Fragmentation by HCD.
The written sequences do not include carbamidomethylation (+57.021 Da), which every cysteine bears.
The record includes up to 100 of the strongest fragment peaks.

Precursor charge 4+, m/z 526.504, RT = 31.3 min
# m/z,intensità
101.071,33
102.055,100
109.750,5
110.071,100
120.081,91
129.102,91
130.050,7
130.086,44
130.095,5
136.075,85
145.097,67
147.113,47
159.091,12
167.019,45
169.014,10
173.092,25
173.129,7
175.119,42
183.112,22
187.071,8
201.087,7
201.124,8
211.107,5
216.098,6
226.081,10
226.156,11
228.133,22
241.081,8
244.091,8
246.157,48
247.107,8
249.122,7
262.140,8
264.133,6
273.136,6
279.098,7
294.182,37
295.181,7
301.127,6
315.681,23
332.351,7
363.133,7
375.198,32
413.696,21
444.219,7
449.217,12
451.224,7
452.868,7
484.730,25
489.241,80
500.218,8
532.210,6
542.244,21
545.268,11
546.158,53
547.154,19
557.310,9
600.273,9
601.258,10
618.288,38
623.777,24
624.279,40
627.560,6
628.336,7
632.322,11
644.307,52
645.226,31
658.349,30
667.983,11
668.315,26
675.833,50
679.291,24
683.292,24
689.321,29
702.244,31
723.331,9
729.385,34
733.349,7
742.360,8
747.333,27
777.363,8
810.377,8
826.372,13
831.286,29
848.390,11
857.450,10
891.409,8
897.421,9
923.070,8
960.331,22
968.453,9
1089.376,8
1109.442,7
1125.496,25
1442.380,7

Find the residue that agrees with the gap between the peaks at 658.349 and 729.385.
Taking the difference yields 71.036, in agreement with alanine (A), residue mass 71.037.

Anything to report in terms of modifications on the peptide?
No.

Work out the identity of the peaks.
101.071 imm. Q | 102.055 imm. E | 110.071 imm. H | 120.081 imm. F | 129.102 y1-H2O+ | 130.086 y1-NH3+ | 136.075 imm. Y | 145.097 a2+ | 147.113 y1+ | 173.092 b2+ | 264.133 b5-H2O++ | 273.136 b5++ | 294.182 y2+ | 413.696 y6++ | 444.219 internal ATRD | 449.217 y7++ | 484.730 y8++ | 542.244 y9++ | 545.268 b5+ | 623.777 y10++ | 644.307 y16+++ | 658.349 b6+ | 667.983 y17+++ | 668.315 y17+++ 13C | 679.291 y11-NH3++ | 689.321 y5+ | 723.331 y12++ | 729.385 b7+ | 826.372 y6+ | 857.450 b8+ | 897.421 y7+ | 968.453 y8+

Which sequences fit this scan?
TATRDLAQYDAAHHEEFK, 99%

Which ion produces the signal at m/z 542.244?
For m/z 542.244, the assignment is y9++: the last 9 residues (DAAHHEEFK), charge 2+.

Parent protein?
Nucleobindin-1 (NUCB1, Q02818), residues 160 to 177.

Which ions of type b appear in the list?
b2, b5, b6, b7 and b8.

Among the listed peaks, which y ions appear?
y1, y2, y5, y6, y7, y8, y9, y10, y12, y16 and y17.